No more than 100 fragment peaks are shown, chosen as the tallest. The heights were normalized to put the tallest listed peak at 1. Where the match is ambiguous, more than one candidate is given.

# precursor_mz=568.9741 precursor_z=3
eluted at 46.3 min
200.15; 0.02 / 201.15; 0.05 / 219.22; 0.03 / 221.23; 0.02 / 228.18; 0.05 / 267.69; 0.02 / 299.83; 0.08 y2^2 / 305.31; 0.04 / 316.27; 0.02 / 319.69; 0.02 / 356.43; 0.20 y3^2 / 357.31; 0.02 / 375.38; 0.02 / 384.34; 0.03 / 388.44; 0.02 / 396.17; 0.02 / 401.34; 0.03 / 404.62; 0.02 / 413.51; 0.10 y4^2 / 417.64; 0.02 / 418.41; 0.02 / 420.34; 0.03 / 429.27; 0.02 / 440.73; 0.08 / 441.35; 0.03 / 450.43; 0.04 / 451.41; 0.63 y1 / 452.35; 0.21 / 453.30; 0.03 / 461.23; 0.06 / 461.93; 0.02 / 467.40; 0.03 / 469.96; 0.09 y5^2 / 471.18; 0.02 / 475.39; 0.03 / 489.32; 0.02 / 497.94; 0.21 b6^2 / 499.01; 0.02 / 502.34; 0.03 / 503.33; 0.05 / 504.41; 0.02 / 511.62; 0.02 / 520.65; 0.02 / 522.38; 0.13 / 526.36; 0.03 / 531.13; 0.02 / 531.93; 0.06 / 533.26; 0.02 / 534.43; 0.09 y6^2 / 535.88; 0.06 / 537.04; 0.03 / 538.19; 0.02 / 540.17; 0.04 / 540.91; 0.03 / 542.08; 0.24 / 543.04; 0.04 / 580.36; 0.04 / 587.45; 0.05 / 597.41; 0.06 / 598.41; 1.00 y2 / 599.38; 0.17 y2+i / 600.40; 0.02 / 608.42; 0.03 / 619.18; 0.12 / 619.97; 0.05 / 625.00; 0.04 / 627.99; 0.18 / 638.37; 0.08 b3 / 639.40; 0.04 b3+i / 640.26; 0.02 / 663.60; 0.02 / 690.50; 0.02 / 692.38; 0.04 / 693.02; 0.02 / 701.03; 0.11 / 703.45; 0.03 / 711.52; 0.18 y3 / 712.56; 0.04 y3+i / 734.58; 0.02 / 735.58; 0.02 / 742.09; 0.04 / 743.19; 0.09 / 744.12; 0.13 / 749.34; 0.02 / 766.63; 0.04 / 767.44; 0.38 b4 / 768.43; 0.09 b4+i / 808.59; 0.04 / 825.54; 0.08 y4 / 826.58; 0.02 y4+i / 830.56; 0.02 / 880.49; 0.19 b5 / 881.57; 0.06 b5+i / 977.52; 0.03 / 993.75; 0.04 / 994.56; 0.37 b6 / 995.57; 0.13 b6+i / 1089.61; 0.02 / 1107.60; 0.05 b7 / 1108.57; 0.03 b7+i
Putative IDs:
* (+304.21)-M(+15.99)DAELNIM(+15.99)K(+304.21) (99%)
Mods: an iTRAQ 8-plex tag on the N-terminus, oxidation on M1, oxidation on M8 and an iTRAQ 8-plex tag on K9
Formula: C58[13C]14H125N17[15N]2O23S2
Precursor error: -2.5 ppm
Source protein: Crystallin beta-gamma domain containing 3 (Crybg3, M0RDY6)
Residues whose order the peaks leave open: M1-A3

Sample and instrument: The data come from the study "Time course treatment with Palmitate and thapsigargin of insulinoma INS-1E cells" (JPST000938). Species sampled: Rattus rattus. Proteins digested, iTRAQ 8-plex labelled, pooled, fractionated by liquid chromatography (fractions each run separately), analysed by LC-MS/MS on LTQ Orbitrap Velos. The sample: material: INS-1E insulinoma cells; strain: INS-1E. Digest: trypsin. Peptides were fragmented with CID and the spectra were recorded on LTQ Orbitrap Velos. The fragment scans are low resolution (about ±0.5 m/z).